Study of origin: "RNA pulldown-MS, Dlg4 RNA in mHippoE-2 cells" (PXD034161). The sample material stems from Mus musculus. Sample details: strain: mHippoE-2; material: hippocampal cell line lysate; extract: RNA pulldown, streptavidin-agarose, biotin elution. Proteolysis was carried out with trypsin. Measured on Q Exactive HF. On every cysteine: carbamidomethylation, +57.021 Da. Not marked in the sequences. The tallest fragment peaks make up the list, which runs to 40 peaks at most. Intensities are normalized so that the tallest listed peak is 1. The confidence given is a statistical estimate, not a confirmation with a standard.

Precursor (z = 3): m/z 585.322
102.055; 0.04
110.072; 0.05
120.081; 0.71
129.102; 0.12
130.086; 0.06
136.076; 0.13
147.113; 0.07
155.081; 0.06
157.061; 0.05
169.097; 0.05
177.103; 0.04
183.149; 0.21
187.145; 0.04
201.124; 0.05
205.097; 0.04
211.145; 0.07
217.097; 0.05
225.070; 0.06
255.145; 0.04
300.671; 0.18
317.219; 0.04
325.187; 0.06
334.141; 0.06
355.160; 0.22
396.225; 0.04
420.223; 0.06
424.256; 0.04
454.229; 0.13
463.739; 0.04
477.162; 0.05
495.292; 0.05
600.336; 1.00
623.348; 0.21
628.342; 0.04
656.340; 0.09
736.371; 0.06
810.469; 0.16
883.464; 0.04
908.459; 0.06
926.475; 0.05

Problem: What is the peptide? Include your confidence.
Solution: APLNVQFSSPLPGEAVK
How sure: firm
Alternative assignments: -

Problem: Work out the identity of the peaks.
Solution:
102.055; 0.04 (immonium E)
110.072; 0.05 (none)
120.081; 0.71 (immonium F)
129.102; 0.12 (y1-H2O)
130.086; 0.06 (y1-NH3)
136.076; 0.13 (none)
147.113; 0.07 (y1)
155.081; 0.06 (PG internal)
157.061; 0.05 (none)
169.097; 0.05 (b2)
177.103; 0.04 (none)
183.149; 0.21 (PL-CO internal)
187.145; 0.04 (none)
201.124; 0.05 (none)
205.097; 0.04 (none)
211.145; 0.07 (PL internal)
217.097; 0.05 (none)
225.070; 0.06 (none)
255.145; 0.04 (none)
300.671; 0.18 (y6^2+)
317.219; 0.04 (y3)
325.187; 0.06 (PLN internal)
334.141; 0.06 (none)
355.160; 0.22 (PGEA internal)
396.225; 0.04 (b4)
420.223; 0.06 (none)
424.256; 0.04 (PLNV internal)
454.229; 0.13 (PGEAV internal)
463.739; 0.04 (none)
477.162; 0.05 (none)
495.292; 0.05 (b5)
600.336; 1.00 (y6)
623.348; 0.21 (b6)
628.342; 0.04 (none)
656.340; 0.09 (none)
736.371; 0.06 (none)
810.469; 0.16 (y8)
883.464; 0.04 (none)
908.459; 0.06 (none)
926.475; 0.05 (b9-H2O)

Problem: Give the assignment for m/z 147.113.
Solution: Identity of m/z 147.113: y1 - the last residue (K), charge 1+.

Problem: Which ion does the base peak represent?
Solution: The signal at m/z 600.336 corresponds to y6, namely the last 6 residues (PGEAVK), charge 1+.

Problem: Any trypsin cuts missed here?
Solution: No site was missed.